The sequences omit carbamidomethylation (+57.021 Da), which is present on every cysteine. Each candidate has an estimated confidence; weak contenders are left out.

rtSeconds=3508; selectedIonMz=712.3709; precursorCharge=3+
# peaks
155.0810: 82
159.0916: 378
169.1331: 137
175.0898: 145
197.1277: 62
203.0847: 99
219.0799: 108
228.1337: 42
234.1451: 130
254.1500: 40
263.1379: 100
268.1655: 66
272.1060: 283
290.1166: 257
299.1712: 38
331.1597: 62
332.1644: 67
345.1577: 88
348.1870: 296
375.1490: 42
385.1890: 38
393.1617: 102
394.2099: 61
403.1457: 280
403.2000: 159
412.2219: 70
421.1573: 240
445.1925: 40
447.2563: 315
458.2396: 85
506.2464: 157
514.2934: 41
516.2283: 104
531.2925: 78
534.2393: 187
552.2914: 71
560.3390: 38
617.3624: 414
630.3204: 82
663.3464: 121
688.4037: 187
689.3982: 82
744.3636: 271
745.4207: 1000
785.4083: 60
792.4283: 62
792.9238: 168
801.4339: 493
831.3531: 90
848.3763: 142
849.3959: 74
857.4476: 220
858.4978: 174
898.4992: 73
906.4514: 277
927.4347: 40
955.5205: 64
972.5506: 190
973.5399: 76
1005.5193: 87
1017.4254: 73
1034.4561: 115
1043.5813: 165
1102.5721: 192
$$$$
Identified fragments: 155.08 -> int(PG); 175.09 -> a2+; 203.08 -> b2+; 219.08 -> int(SM); 228.13 -> int(NL); 234.15 -> y2+; 268.17 -> int(IPG); 272.11 -> b3-H2O+; 290.12 -> b3+; 299.17 -> int(ANL); 331.16 -> y3-NH3+; 332.16 -> int(SMI); 348.19 -> y3+; 393.16 -> a4+; 403.15 -> b4-H2O+; 403.20 -> int(ASMI); 412.22 -> int(PGLGS); 421.16 -> b4+; 447.26 -> y4+; 506.25 -> a5+; 516.23 -> b5-H2O+; 534.24 -> b5+; 560.34 -> y5+; 617.36 -> y6+; 688.40 -> y7+; 745.42 -> y8+; 792.43 -> y17-H2O++; 792.92 -> y17-NH3++; 801.43 -> y17++; 858.50 -> y9+; 927.43 -> b10-H2O+; 955.52 -> y10-NH3+; 972.55 -> y10+; 1043.58 -> y11+
Sequences that fit:
* MASMIPGLGSFANLGAGIVNSK (99%)
Modifications: none; Elemental formula: C93H155N25O28S2; Calculated monoisotopic mass: 2134.0915 Da; Error: -0.3 ppm; Explained intensity: 66%; Protein match: Neuropeptide (NEZAVI_LOCUS10464, A0A9P0HGL9); Position in protein: 71-92; Organism: Nezara viridula; Order taken from the database: M1-A2, P6-F11, S21-K22

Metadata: Origin (species): Nezara viridula. Proteins were cut into peptides with trypsin. Recorded on Q Exactive Plus.